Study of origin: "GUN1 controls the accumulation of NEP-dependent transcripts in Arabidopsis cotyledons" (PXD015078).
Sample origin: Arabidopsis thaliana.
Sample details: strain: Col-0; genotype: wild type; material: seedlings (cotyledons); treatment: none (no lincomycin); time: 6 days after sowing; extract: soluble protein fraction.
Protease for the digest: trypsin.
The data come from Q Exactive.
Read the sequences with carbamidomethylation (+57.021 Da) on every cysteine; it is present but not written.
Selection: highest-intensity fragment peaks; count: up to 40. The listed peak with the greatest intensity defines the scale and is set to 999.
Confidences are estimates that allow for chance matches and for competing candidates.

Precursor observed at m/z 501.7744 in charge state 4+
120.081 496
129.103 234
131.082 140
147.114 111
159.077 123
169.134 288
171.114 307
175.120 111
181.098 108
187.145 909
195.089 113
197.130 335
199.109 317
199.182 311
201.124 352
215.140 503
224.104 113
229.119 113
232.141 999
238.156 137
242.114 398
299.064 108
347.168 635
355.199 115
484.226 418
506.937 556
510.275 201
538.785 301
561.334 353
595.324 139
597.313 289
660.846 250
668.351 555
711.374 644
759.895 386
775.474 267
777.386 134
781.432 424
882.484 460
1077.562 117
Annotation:
y1	175.120
y2	232.141
y3	347.168
y4	484.226
y5	597.313
y6	668.351
y7	781.432
y8	882.484
y9^2	510.275
y10^2	538.785
y11^2	595.324
y12^2	660.846
y13^2	711.374
y14^2	759.895
y14^3	506.937
b2	159.077
b3-H2O	242.114
b4-H2O	355.199
a2	131.082
int IG	171.114
int PT-H2O	181.098
int TI-CO	187.145
int GH	195.089
int TI-H2O	197.130
int PT	199.109
int TI	215.140
Likeliest peptide: ASTIIPTMIGHTIAIHN[Deamidated]GR
Probability: 0.99
Other contenders: -
Molecular formula: C87H146N26O26S; Calculated monoisotopic mass: 2003.0622 Da; Error: +3.1 ppm; Share of listed intensity explained: 76%; Backbone bonds with an ion: 15 of 18; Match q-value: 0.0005; Protein: Small ribosomal subunit protein uS19c (rps19, P56808); Position in protein: 37-55; Measured neutral mass: 2003.068 Da